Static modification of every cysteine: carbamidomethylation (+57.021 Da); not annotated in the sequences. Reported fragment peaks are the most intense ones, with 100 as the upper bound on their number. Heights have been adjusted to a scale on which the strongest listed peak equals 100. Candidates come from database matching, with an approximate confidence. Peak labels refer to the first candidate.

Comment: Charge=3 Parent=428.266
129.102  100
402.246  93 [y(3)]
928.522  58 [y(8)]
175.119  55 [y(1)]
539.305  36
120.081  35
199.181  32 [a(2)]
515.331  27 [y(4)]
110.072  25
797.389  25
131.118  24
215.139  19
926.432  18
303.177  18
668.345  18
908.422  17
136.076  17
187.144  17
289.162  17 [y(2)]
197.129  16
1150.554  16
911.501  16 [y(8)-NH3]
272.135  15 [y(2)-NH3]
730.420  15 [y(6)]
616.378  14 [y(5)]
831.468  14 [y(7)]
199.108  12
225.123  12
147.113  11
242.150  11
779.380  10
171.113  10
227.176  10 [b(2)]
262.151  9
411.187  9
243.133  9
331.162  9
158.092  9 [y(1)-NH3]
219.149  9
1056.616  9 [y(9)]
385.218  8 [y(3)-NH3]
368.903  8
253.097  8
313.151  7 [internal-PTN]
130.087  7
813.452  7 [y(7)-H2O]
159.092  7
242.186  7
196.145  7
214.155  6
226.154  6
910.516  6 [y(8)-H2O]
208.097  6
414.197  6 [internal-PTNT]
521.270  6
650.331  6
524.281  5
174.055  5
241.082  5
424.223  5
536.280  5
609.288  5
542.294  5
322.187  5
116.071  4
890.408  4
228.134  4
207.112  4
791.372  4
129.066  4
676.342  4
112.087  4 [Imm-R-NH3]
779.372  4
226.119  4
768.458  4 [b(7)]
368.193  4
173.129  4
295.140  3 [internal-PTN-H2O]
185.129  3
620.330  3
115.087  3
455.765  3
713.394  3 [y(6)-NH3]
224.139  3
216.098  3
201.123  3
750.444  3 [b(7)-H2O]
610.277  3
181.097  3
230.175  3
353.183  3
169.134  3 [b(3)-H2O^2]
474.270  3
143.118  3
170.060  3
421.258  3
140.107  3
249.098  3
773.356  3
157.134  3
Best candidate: ILKPTNTLLNR
Posterior probability: 0.99
Modifications: none
Elemental formula: C57H103N17O16
Monoisotopic mass: 1281.7769 Da
Matched intensity: 37%
Backbone bonds with an ion: 9 of 10
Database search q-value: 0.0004
Neutral mass: 1281.776 Da
Order taken from the database: none

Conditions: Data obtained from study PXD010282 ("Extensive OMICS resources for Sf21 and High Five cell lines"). Organisms in this study: Spodoptera frugiperda and Trichoplusia ni. Proteolysis was carried out with trypsin. Fragment peaks have been charge-reduced to 1+ wherever their charge could be determined.